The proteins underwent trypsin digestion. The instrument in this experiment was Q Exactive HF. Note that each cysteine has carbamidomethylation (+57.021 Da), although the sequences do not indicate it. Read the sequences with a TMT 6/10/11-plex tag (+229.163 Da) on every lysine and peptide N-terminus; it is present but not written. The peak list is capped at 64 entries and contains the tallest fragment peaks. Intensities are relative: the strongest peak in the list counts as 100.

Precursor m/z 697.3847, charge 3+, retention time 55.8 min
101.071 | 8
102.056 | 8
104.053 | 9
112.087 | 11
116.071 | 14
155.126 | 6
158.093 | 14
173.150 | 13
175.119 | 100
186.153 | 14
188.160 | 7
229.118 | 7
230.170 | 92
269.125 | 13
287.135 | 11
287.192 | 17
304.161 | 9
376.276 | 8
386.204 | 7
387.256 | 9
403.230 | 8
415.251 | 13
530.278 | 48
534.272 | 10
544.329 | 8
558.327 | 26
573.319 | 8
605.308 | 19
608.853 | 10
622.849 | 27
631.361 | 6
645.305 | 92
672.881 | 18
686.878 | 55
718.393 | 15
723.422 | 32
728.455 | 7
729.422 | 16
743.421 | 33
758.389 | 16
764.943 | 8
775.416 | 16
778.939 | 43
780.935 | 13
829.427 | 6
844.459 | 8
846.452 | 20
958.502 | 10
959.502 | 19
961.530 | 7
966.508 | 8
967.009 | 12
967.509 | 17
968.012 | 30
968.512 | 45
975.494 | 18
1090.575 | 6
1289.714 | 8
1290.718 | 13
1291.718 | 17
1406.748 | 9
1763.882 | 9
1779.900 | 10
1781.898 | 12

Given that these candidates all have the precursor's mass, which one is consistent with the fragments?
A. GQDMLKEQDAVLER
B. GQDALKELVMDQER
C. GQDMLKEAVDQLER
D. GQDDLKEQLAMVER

D
Matched b and y ion counts: 7 for A, 7 for B, 7 for C and 21 for D.

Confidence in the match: almost certain
Annotated peaks:
101.071 immonium Q
102.056 immonium E
104.053 immonium M
112.087 immonium R-NH3
158.093 y1-NH3
175.119 y1
229.118 internal-DL
230.170 cleaved tag
287.135 y2-NH3
287.192 b1
304.161 y2
386.204 y3-NH3
387.256 a2
403.230 y3
415.251 b2
530.278 b3
534.272 y4
558.327 b6(2+)
605.308 y5
622.849 b7(2+)
645.305 b4
686.878 b8(2+)
718.393 y6
723.422 y10(2+)
728.455 internal-LKEQ
743.421 b9(2+)
758.389 b5
778.939 b10(2+)
780.935 y11(2+)
829.427 y7-NH3
844.459 b11(2+)
846.452 y7
975.494 y8